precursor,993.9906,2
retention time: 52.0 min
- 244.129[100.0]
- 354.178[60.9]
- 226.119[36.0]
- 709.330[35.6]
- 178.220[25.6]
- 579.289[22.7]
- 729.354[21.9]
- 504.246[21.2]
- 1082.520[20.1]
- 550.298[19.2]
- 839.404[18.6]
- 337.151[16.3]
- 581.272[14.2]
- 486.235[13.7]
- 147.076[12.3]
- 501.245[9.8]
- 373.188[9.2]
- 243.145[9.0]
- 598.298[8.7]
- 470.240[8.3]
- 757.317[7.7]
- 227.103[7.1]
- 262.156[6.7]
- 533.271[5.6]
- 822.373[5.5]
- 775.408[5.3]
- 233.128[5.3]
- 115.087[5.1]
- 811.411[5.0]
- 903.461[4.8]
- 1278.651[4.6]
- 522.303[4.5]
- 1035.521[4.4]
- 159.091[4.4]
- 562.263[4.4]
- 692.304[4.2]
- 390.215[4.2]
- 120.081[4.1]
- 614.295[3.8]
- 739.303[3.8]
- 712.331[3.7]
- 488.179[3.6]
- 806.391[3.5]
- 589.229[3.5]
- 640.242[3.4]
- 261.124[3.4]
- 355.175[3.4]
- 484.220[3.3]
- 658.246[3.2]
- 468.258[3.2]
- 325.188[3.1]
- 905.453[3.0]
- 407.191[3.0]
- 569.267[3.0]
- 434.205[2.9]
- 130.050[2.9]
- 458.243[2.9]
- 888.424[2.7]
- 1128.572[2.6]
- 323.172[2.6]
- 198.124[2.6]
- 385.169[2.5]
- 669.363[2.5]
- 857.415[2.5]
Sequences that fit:
#1 (pyro)-QPFPQQPVPQQPQPYPQ: confident
Chemical formula: C93H131N23O26; Calculated mass: 1985.9636 Da; Mass error: +1.6 ppm; Share of listed intensity explained: 71%; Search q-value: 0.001; Protein match: B hordein (Q3LTR1); Residues: 52-68; Organism: Hordeum vulgare; Precursor neutral mass: 1985.967 Da; Stretches of unproven order: Q1-Q5, P9-Q10, P12-Q13
Ions assigned:
244.129: y2
354.178: internal PQQ
226.119: y2-H2O
709.330: b6
579.289: internal PQQPQ
729.354: y6
504.246: y4
1082.520: y9
550.298: internal PQQPV
581.272: b5
486.235: y4-H2O
147.076: y1
501.245: internal FPQQ
373.188: internal FPQ
598.298: internal PFPQQ
470.240: internal PFPQ
227.103: y2-NH3
233.128: internal PY-CO
1278.651: y11
692.304: b6-NH3
120.081: F immonium
712.331: y6-NH3
806.391: b7
261.124: internal PY
325.188: internal QPV
905.453: b8
407.191: y3
130.050: y1-NH3
888.424: b8-NH3
323.172: internal PQP
857.415: y7

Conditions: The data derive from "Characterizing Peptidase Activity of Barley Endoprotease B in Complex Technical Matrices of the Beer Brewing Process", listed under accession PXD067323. Species listed for the study: Hordeum vulgare subsp. vulgare and Komagataella phaffii. A protease was not used on the sample before the peptides were measured. Data were collected with HCD fragmentation on Orbitrap Fusion Lumos.